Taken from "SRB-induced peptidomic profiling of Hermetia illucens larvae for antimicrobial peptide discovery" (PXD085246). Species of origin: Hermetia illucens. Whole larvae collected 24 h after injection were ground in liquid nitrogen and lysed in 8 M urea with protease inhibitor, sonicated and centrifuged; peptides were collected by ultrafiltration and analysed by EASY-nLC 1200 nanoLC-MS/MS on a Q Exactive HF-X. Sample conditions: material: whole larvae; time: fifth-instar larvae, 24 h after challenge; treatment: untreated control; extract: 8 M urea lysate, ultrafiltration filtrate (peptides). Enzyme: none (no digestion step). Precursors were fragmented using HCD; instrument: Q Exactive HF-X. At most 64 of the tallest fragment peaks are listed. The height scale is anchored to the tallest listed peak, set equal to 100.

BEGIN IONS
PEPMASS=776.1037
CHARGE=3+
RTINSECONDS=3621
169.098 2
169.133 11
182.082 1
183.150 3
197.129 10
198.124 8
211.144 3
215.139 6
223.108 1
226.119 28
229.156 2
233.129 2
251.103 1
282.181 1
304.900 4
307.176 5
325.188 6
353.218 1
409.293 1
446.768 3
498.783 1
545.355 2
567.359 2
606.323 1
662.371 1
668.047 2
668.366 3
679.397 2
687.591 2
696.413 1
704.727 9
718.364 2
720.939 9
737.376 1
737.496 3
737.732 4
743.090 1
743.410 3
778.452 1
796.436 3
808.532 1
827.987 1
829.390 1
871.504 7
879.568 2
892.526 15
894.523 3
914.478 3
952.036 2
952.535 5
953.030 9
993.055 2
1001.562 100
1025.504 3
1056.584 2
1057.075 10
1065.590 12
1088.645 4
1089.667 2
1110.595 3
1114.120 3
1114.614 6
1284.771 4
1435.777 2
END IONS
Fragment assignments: {"215.14": "y2", "567.36": "y5", "892.53": "y8", "446.77": "y8(2+)", "1088.65": "y10", "1284.77": "y12", "720.94": "y13(2+)", "778.45": "y14(2+)", "827.99": "y15(2+)", "871.50": "y16(2+)", "953.03": "y17(2+)", "1001.56": "y18(2+)", "668.05": "y18(3+)", "1065.59": "y19(2+)", "1114.12": "y20(2+)", "197.13": "b2", "325.19": "b3", "1056.58": "b19(2+)", "993.06": "y18-NH3(2+)", "1057.08": "y19-NH3(2+)", "307.18": "b3-H2O", "1025.50": "b9-NH3", "169.13": "a2", "198.12": "internal PQ-CO", "223.11": "internal YS-CO", "226.12": "internal PQ", "251.10": "internal YS", "1114.61": "y20(2+) iso1"}
Possible peptides:
1. VPQPYSVDRPVPVPVERPVPV - secure, 99%
Mods: none | Precursor mass error: +2.0 ppm | Explained intensity: 76% | Cleavages seen: 13 of 20 | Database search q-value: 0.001 | Protein match: Uncharacterized protein (HERILL_LOCUS8684, A0A7R8URU7) | Protein positions: 345-365 | Order not fixed by the main ion series: P10-V11, P12-V13, P14-E16, R17-V19, P20-V21